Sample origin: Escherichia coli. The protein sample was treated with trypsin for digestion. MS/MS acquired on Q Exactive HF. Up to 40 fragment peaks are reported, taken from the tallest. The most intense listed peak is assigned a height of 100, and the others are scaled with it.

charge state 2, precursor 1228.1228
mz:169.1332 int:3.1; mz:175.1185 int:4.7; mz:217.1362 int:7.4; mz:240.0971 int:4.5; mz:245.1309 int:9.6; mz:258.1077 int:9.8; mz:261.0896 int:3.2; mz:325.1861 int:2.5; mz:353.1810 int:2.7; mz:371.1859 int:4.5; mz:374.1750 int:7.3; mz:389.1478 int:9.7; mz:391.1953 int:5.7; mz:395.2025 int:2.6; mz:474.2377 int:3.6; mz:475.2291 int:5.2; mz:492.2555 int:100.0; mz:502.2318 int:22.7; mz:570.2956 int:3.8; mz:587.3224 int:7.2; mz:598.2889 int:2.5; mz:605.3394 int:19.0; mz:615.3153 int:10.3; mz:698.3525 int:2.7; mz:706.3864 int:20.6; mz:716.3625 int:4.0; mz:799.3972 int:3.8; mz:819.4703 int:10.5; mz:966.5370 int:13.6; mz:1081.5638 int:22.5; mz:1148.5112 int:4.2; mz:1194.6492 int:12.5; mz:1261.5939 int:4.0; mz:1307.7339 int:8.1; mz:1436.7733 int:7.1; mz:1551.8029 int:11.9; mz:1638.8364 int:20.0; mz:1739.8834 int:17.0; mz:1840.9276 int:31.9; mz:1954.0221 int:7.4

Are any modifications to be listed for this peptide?
Negative.

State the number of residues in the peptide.
21 amino acid residues.

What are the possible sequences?
LMEQITTSDELIDFLTLPGYR
Probability correct: 99%

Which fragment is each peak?
m/z 175.1185: y(1)+
m/z 217.1362: a(2)+
m/z 240.0971: EQ-H2O internal
m/z 245.1309: b(2)+
m/z 258.1077: EQ internal
m/z 261.0896: ME internal
m/z 374.1750: b(3)+
m/z 389.1478: MEQ internal
m/z 395.2025: y(3)+
m/z 474.2377: a(4)+
m/z 475.2291: y(4)-NH3+
m/z 492.2555: y(4)+
m/z 502.2318: b(4)+
m/z 587.3224: a(5)+
m/z 598.2889: b(5)-NH3+
m/z 605.3394: y(5)+
m/z 615.3153: b(5)+
m/z 698.3525: b(6)-H2O+
m/z 706.3864: y(6)+
m/z 716.3625: b(6)+
m/z 799.3972: b(7)-H2O+
m/z 819.4703: y(7)+
m/z 966.5370: y(8)+
m/z 1081.5638: y(9)+
m/z 1148.5112: b(10)+
m/z 1194.6492: y(10)+
m/z 1261.5939: b(11)+
m/z 1307.7339: y(11)+
m/z 1436.7733: y(12)+
m/z 1551.8029: y(13)+
m/z 1638.8364: y(14)+
m/z 1739.8834: y(15)+
m/z 1840.9276: y(16)+
m/z 1954.0221: y(17)+

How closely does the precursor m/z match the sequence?
The error is -1.7 ppm relative to the theoretical m/z of 1228.1249.

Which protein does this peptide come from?
Malate synthase A (aceB, P08997), residues 510 to 530.

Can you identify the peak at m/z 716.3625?
The ion b(6)+ accounts for m/z 716.3625: the first 6 residues (LMEQIT), charge 1+.

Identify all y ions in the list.
y1, y3, y4, y5, y6, y7, y8, y9, y10, y11, y12, y13, y14, y15, y16 and y17.